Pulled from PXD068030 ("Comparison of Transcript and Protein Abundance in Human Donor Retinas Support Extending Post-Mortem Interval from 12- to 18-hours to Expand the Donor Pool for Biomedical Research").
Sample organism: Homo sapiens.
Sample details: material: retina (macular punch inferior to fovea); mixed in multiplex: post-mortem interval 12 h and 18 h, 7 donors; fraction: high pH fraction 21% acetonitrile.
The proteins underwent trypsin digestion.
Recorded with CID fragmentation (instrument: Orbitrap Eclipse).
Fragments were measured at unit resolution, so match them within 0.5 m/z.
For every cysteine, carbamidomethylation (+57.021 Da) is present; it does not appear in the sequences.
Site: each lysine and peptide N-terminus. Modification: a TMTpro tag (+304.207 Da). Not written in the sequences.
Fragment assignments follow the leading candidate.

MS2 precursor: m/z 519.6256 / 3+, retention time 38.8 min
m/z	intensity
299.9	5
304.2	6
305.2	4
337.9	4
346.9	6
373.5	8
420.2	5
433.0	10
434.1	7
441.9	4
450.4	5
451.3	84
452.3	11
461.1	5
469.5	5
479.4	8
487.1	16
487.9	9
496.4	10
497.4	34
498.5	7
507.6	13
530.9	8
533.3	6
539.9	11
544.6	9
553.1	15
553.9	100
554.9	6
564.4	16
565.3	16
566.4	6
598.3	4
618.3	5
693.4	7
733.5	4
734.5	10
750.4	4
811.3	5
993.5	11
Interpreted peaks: 553.9 b7^2; 451.3 y1; 497.4 b6^2; 564.4 y2; 993.5 b6; 452.3 y1 M+1; 433.0 y5^2; 693.4 b3; 533.3 b2; 346.9 y3^2; 750.4 b4
Proposed peptides:
#1 EVCGDQIK (firm)
Modifications: only the fixed ones
Elemental formula: C54[13C]14H115N13[15N]4O21S
Precursor error: +1.6 ppm
Source protein: Isoform 3 of Seipin (BSCL2, Q96G97-4)
Position in protein: 16-23